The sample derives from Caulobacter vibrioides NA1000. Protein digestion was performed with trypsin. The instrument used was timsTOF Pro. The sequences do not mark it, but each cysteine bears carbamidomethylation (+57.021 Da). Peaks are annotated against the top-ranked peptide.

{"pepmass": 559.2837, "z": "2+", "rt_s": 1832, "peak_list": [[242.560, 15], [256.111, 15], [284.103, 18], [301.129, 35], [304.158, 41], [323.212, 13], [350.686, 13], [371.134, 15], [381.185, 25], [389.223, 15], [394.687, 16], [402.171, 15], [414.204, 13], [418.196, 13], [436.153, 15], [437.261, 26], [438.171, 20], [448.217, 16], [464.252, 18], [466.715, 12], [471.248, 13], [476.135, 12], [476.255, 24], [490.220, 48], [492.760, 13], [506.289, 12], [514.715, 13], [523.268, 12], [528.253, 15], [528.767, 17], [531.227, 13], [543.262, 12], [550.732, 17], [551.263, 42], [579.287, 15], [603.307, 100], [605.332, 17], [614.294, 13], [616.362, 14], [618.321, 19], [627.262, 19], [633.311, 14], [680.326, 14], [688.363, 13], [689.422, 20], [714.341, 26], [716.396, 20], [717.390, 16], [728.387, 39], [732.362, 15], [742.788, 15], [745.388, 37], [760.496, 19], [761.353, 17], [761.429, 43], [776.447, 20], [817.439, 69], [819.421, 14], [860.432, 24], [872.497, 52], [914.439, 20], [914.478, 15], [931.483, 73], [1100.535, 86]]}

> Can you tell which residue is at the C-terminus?
That is arginine (R).

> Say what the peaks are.
304.158 y2, 490.220 y4, 603.307 y5, 716.396 y6, 817.439 y7, 931.483 y8, 301.129 b2, 402.171 b3, 284.103 b2-NH3

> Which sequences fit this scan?
WNTLLADER, firm, 99%

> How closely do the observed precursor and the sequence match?
The deviation from the calculated m/z of 559.2855 is -3.2 ppm.

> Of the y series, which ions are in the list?
y2, y4, y5, y6, y7 and y8.

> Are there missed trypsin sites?
Count: 0.

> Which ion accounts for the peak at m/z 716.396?
For m/z 716.396, the assignment is y6: the last 6 residues (LLADER), charge 1+.